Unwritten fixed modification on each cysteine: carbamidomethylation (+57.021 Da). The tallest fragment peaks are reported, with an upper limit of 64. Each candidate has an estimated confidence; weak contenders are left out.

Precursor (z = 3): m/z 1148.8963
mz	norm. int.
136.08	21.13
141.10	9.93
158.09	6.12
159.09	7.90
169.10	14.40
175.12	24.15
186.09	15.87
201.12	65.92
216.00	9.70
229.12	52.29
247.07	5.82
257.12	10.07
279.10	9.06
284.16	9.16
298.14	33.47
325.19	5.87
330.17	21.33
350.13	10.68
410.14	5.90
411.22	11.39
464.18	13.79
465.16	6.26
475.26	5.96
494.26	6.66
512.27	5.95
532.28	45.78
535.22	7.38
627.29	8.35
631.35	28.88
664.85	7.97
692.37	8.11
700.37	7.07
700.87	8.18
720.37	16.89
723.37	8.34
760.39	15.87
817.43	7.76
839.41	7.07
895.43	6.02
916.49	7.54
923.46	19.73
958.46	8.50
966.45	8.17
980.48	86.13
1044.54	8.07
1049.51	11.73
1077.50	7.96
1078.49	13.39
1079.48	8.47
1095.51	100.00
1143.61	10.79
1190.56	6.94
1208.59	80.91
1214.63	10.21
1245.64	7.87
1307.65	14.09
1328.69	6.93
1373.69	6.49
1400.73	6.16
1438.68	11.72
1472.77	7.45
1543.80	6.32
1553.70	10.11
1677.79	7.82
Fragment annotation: 175.12: y1 +R; 475.26: y5; 532.28: y6 +G; 631.35: y7 +V; 760.39: y8 +E; 923.46: y9 +Y; 980.48: y10 +G; 1095.51: y11 +N[Deamidated]; 1208.59: y12 +I; 1307.65: y13 +V; 1438.68: y14 +M; 1553.70: y15 +D; 229.12: b2 +DL; 330.17: b3 +T; 627.29: b6 +PAE; 1049.51: b10; 1245.64: b12 +PV; 1373.69: b14 +GA; 1472.77: b15 +V; 1543.80: b16 +A; 158.09: y1-17; 1077.50: y11-18; 1078.49: y11-17; 1190.56: y12-18; 201.12: a2; 141.10: int PA-28; 169.10: int PA; 186.09: int AN; 247.07: int DM; 257.12: int ANA; 279.10: int YD; 298.14: int PAE; 325.19: int PVGA; 350.13: int AYD; 410.14: int YDM; 411.22: int PAEL; 464.18: int NAYD; 512.27: int PAELT; 136.08: imm(Y)
Top candidate: DLTPAELTAHPVGAVANAYDMVIN[Deamidated]GYEVGGGSVR
Estimated confidence: 99%
Lower-ranked matches: none
PTMs: deamidation on N24
Formula: C150H234N40O51S
Theoretical neutral mass: 3443.6667 Da
Precursor mass error: +0.1 ppm
Bond coverage: 20 of 33
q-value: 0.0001
Organism: Proteus mirabilis

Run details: Species listed for the study: Candida albicans and Proteus mirabilis HI4320. Sample conditions: strain: HI4320; medium: KBM cell culture medium; treatment: none (unconditioned medium); time: 5 h. Enzyme used for proteolysis: trypsin. The instrument used was Q Exactive HF.